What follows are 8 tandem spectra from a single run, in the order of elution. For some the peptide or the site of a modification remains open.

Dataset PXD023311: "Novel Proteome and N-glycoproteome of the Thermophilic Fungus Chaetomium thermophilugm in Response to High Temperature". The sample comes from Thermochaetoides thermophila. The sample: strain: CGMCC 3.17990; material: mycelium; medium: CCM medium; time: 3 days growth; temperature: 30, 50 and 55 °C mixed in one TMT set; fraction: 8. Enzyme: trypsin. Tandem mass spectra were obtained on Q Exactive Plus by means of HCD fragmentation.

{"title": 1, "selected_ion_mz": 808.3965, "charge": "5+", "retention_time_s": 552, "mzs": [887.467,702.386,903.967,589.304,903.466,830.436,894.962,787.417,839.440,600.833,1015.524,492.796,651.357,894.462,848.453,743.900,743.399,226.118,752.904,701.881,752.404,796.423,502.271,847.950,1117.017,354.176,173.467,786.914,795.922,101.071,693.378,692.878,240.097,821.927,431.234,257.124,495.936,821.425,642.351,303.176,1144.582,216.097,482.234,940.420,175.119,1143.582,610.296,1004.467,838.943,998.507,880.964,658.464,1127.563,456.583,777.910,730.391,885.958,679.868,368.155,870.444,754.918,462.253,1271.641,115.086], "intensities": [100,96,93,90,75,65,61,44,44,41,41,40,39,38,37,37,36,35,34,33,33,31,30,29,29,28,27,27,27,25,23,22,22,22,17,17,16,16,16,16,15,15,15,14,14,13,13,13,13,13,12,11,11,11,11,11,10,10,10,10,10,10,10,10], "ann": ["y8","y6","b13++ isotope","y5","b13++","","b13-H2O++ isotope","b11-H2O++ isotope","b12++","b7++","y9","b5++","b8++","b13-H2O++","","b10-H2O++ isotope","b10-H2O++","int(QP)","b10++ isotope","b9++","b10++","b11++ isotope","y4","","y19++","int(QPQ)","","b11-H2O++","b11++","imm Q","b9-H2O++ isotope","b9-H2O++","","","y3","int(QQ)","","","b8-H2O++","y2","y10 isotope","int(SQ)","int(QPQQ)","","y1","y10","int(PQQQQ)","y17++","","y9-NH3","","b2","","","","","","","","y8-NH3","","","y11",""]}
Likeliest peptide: (tmt)-AK(tmt)PNDSETTTSSQPQQQQSQDQQQGQLSAQQR with a sodium ion in place of a proton (+21.982 Da) (unlocalised)
Conf.: 0.90
Could also be: none
Source protein: Mitochondrial respiratory chain complexes assembly protein rca1-like protein (CTHT_0029080, G0S820)
Observed mass: 4036.946 Da

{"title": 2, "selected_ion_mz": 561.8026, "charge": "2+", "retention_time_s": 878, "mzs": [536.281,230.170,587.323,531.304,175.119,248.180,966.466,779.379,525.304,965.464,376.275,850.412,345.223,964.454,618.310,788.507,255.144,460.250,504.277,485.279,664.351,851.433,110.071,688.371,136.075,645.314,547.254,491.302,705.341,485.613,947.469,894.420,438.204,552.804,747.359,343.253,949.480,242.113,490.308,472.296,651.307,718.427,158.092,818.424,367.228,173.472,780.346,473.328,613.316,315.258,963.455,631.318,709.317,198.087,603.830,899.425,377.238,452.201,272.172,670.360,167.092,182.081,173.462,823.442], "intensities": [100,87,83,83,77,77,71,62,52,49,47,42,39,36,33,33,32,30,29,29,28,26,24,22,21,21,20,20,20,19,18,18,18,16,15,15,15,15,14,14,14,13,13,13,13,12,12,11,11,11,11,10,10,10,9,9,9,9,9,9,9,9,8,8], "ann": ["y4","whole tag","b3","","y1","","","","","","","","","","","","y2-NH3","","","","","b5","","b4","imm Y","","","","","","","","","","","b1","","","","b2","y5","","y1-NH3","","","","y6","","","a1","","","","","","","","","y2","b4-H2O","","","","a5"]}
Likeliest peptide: (tmt)-LEN(deam)TYPR
Conf.: 0.99
Could also be: none
PTMs: a TMT 6/10/11-plex tag on the N-terminus and deamidation on N3
Precursor mass error: -1.2 ppm
Backbone bonds with an ion: 6 of 6
Source protein: NADH-cytochrome b5 reductase (CTHT_0060350, G0SF05)
Observed mass: 1121.591 Da
Order taken from the database: none

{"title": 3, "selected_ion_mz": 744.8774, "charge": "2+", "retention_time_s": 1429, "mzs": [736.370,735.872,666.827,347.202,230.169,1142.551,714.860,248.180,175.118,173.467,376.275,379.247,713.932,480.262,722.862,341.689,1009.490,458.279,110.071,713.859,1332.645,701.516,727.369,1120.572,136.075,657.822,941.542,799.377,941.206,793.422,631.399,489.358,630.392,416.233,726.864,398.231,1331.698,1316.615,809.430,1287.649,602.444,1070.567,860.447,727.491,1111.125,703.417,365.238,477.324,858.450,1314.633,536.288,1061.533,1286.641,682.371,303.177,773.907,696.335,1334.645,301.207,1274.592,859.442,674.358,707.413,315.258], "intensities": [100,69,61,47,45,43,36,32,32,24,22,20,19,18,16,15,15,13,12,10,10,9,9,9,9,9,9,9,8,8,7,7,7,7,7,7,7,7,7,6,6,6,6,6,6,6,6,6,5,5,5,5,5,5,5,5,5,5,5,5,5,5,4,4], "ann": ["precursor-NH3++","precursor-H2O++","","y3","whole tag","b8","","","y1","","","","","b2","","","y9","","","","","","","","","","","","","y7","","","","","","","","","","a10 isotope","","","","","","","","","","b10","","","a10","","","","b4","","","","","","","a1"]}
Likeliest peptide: (tmt)-IDSELAFDTAR and a sodium ion in place of a proton (+21.982 Da), position not fixed by the fragments
Conf.: 0.90
Could also be: none
Source protein: 2-methylcitrate dehydratase-like protein (CTHT_0013170, G0S1D1)
Observed mass: 1487.740 Da

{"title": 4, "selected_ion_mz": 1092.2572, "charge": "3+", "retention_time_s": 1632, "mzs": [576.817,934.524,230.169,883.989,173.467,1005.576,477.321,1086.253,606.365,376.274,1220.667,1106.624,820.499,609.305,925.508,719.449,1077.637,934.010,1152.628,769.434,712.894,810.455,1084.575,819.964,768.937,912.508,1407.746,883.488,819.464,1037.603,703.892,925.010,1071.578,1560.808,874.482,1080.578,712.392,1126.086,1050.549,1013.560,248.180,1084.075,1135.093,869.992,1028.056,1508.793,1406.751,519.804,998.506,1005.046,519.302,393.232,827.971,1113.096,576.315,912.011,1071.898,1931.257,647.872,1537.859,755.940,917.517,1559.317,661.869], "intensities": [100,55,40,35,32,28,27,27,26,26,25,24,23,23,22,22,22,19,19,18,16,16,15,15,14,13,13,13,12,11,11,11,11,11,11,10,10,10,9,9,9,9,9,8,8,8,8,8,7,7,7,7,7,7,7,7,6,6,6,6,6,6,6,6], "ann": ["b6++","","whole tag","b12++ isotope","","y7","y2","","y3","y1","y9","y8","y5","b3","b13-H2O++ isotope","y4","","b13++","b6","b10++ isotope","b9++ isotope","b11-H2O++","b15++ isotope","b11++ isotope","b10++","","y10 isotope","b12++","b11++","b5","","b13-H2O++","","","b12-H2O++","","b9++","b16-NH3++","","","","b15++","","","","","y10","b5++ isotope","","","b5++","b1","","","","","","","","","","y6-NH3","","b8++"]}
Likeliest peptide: (tmt)-YTDK(tmt)AN(deam)GLTLTQTWNTANTLETK(tmt) via the M+2 peak
Conf.: 0.90
Could also be: none
PTMs: a TMT 6/10/11-plex tag on the N-terminus, a TMT 6/10/11-plex tag on K4, deamidation on N6 and a TMT 6/10/11-plex tag on K23
Backbone bonds with an ion: 18 of 22
Source protein: Mitochondrial outer membrane protein porin (CTHT_0063120, G0SEB1)
Observed mass: 3273.750 Da (M+2 peak)
Order taken from the database: T2-D3, K4-A5, G7-L8, A17-N18

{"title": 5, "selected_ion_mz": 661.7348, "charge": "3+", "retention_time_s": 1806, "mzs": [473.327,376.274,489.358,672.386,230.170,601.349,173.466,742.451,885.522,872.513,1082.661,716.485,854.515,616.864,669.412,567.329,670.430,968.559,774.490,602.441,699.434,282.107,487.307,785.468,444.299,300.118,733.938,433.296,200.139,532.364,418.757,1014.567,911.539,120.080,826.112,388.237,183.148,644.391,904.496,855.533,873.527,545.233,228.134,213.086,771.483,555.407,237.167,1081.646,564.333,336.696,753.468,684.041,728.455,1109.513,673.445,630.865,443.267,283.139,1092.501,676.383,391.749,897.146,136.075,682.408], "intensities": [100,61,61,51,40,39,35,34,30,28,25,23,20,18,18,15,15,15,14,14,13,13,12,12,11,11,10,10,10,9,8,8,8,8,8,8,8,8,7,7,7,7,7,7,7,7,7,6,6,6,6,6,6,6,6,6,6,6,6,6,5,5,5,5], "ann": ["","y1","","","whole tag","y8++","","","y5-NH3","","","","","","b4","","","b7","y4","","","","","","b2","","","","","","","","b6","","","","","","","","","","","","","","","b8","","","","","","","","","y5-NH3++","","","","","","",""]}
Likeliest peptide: (tmt)-TIPQLEGLQIE(cam)VK(tmt)
Conf.: 0.45
Could also be: other (prob. 0.55)
Observed mass: 1982.183 Da

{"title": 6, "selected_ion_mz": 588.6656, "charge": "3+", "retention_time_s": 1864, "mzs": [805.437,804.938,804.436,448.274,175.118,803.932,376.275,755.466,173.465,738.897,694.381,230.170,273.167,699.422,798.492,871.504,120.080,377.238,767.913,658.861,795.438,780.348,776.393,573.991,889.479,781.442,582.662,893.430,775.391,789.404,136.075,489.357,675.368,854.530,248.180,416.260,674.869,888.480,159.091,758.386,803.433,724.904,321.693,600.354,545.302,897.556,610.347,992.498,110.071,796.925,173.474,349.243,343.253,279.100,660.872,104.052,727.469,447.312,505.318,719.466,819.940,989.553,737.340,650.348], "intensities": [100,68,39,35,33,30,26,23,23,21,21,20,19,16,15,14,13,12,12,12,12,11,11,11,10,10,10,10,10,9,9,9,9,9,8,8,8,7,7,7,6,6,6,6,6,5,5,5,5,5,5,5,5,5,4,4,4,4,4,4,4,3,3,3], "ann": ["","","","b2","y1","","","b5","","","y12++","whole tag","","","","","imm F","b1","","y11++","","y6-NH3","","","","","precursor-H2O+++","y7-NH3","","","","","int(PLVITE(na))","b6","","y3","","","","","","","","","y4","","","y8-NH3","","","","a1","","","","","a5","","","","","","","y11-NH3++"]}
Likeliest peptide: (tmt)-FAPPLVITEEQLR + a sodium ion in place of a proton (+21.982 Da) (site open)
Conf.: 0.90
Could also be: none
Source protein: Ornithine aminotransferase (CTHT_0070940, G0SFI4)
Observed mass: 1762.975 Da

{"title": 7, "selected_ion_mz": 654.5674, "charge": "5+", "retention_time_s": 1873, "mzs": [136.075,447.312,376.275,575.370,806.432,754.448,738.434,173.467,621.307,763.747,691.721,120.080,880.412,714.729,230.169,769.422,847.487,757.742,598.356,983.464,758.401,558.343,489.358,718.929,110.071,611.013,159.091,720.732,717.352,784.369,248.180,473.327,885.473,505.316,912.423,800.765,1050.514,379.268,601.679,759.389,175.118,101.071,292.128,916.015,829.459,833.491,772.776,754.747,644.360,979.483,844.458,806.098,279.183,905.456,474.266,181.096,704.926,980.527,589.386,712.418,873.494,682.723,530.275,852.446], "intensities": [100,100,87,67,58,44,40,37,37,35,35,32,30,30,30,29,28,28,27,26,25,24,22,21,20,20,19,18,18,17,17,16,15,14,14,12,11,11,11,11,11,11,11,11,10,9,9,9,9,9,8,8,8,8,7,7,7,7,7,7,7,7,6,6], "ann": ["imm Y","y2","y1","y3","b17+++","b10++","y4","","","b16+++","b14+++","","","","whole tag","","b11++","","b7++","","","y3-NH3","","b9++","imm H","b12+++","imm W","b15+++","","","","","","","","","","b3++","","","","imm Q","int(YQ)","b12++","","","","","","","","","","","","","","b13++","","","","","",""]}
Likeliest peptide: (tmt)-GLK(tmt)PPEDLQAWHELSEQIYQAK(tmt) via the M+1 peak
Conf.: 0.98
Could also be: none
PTMs: a TMT 6/10/11-plex tag on the N-terminus, a TMT 6/10/11-plex tag on K3 and a TMT 6/10/11-plex tag on K22
Backbone bonds with an ion: 15 of 21
Source protein: Putative ubiquitin fusion degradation protein (CTHT_0001560, G0RZ35)
Observed mass: 3267.801 Da (M+1 peak)
Order taken from the database: G1-K3, P4-D7, L8-Q9

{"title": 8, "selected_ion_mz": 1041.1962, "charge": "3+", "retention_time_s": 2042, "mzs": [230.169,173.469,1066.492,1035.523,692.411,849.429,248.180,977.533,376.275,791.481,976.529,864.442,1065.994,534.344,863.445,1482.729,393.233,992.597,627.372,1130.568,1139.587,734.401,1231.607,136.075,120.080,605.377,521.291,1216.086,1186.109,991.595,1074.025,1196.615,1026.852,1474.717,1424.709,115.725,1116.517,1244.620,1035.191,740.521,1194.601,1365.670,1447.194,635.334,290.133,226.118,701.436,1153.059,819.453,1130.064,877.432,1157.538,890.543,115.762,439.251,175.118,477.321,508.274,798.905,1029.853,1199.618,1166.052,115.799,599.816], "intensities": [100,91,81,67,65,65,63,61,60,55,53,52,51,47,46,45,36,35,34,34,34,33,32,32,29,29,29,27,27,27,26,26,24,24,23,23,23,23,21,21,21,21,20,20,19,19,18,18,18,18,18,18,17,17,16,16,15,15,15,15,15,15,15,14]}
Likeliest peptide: none found
Observed mass: 3120.567 Da